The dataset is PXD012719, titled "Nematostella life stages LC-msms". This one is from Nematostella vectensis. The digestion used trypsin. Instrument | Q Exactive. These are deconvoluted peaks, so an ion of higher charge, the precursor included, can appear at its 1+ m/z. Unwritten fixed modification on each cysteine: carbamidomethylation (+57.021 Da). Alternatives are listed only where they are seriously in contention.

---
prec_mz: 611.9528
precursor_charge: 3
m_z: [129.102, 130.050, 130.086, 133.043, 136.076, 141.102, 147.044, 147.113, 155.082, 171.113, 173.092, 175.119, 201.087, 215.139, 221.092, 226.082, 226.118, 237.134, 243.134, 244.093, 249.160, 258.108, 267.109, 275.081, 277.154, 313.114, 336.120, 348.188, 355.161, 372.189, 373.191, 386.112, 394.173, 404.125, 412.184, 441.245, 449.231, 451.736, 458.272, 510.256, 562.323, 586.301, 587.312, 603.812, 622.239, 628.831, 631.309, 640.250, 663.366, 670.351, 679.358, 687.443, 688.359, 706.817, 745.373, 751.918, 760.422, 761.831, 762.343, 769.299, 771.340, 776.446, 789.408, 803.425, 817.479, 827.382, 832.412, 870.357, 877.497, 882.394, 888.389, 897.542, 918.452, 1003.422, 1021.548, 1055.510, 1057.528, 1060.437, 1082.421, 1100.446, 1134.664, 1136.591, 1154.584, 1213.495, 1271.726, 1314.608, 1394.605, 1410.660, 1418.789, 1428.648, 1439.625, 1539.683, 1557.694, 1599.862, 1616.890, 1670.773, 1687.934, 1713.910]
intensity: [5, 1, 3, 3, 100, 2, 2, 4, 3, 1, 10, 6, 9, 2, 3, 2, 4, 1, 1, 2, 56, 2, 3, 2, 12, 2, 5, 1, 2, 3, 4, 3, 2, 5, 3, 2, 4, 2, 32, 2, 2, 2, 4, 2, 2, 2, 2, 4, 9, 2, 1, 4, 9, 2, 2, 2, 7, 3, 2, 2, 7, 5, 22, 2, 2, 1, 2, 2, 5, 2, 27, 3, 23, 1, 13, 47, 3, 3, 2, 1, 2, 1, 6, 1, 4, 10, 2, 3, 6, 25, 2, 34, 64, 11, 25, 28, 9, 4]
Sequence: YLENCVHETTEPSVR (confidence 99%)
Mods: only the fixed ones
Elemental formula: C77H120N22O28S
Calculated monoisotopic mass: 1832.8363 Da
Explained intensity: 64%
From protein: Uncharacterized protein (NEMVEDRAFT_v1g243071, A7S5U8)
Residues: 193-207
Measured neutral mass: 1832.837 Da
Assignments: 133.043 imm C(cam); 136.076 imm Y; 175.119 y1; 215.139 int LE-CO; 226.082 int EN-H2O; 237.134 int VH; 243.134 int LE; 244.093 int EN; 249.160 a2; 267.109 int HE; 275.081 int NC; 277.154 b2; 386.112 int ENC-H2O; 404.125 int ENC; 441.245 y4-NH3; 458.272 y4; 587.312 y5; 670.351 y6-H2O; 688.359 y6; 789.408 y7; 827.382 y14-NH3^2; 918.452 y8; 1055.510 y9; 1154.584 y10; 1314.608 y11; 1428.648 y12; 1539.683 y13-H2O; 1557.694 y13; 1670.773 y14